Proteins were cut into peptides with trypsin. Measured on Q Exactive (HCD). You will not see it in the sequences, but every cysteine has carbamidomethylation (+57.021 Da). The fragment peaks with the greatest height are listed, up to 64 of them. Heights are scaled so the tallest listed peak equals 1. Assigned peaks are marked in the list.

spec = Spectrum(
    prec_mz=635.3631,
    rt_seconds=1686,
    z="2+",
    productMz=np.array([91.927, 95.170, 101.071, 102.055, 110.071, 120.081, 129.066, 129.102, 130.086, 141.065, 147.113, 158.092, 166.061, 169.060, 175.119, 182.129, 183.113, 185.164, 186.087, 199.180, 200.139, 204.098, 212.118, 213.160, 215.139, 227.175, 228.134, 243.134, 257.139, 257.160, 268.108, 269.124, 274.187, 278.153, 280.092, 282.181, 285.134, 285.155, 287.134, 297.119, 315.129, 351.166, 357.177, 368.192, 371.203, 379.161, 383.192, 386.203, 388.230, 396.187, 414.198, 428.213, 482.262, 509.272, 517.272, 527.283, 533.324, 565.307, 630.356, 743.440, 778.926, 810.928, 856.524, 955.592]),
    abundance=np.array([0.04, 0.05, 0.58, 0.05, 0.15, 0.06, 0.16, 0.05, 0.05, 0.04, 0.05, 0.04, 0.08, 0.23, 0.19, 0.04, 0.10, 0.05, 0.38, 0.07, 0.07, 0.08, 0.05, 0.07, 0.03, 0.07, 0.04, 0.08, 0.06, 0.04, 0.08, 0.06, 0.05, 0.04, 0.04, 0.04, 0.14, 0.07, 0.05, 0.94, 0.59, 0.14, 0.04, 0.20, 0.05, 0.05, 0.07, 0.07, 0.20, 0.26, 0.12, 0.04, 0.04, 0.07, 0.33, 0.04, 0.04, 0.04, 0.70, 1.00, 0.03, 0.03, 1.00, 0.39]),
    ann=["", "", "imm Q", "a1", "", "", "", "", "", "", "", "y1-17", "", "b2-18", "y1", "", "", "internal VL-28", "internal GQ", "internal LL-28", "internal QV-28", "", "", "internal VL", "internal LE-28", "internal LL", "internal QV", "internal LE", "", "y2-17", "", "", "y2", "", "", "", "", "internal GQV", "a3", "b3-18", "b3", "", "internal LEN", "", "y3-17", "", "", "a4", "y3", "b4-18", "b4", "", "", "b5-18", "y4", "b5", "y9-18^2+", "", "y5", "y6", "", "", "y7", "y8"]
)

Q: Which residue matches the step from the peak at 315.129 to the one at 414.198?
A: Gap: 99.069 | Match: valine (V) | Residue mass: 99.068

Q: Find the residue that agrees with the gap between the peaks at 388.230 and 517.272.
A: A residue mass of 129.043, that of glutamate (E), matches the observed gap of 129.042.

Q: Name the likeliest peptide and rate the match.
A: EGQVLLLENVR (high)

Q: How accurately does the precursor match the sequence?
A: A theoretical m/z of 635.3617 puts the error at +2.2 ppm.

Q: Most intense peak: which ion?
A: The peak at m/z 743.440 is the ion y6, which here means the last 6 residues (LLENVR), charge 1+.

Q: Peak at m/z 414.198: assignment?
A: The ion observed at m/z 414.198 is b4. It represents the first 4 residues (EGQV), charge 1+.